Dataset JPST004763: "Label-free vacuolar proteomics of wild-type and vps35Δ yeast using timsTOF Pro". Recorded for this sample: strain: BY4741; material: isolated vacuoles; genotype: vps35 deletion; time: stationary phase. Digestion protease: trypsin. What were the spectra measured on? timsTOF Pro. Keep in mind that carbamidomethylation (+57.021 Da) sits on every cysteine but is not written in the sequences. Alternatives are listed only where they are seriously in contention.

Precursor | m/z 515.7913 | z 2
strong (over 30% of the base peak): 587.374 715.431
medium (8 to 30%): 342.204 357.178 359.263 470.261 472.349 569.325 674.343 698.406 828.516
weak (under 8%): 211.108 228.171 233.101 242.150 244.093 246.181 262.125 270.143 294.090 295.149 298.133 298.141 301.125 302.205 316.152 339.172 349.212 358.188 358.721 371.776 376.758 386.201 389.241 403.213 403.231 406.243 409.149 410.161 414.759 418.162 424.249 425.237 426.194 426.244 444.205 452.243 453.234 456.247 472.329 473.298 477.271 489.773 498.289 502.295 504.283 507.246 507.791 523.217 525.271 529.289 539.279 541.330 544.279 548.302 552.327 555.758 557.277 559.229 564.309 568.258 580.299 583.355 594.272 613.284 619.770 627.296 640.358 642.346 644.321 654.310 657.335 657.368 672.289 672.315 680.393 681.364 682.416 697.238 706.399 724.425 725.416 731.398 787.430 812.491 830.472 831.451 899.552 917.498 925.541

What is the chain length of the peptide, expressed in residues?
9 residues in total.

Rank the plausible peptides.
1. DSIQDLIVK - confident, 99%

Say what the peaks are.
y2-H2O 228.171, internal IQ 242.150, internal QD 244.093, y2 246.181, b3-H2O 298.141, b3 316.152, internal DLI 342.204, y6-H2O(2+) 349.212, internal IQD 357.178, y3 359.263, y7-NH3(2+) 406.243, y7(2+) 414.759, b4-H2O 426.194, b4 444.205, internal IQDL 470.261, y4 472.349, b5 559.229, y5 587.374, a6 644.321, b6-H2O 654.310, b6 672.315, y6-NH3 698.406, y6 715.431, y7 828.516

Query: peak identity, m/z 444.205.
m/z 444.205: b4, the first 4 residues (DSIQ), charge 1+.

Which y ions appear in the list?
y2, y3, y4, y5, y6 and y7.